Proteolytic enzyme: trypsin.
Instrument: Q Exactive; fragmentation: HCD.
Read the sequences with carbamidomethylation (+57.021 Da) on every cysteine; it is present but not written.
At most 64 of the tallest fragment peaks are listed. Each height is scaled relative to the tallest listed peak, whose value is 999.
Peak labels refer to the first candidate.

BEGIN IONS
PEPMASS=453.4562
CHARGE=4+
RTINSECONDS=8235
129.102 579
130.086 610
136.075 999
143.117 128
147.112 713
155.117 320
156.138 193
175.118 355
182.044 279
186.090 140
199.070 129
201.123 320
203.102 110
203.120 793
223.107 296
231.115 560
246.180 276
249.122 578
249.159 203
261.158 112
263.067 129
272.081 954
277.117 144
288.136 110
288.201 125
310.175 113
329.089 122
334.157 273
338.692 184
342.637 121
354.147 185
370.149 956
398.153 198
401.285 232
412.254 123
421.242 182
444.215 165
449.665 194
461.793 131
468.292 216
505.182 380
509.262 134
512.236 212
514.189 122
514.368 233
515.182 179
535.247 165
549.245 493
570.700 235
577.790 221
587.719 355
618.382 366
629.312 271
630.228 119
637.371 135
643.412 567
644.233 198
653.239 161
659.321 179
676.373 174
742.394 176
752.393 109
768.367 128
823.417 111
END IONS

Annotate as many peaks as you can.
136.075 → Y immonium
147.112 → y1
130.086 → y1-17
129.102 → y1-18
249.122 → a2
587.719 → b10(2+)
246.180 → y2
577.790 → y10(2+)
512.236 → y13(3+)
644.233 → b11-18(2+)
659.321 → y11(2+)
653.239 → b11(2+)
277.117 → b2
637.371 → y5
509.262 → y9(2+)
752.393 → y6

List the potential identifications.
1. FEGCYHGHADMFLVK: 99%

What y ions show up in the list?
y1, y2, y5, y6, y9, y10, y11 and y13.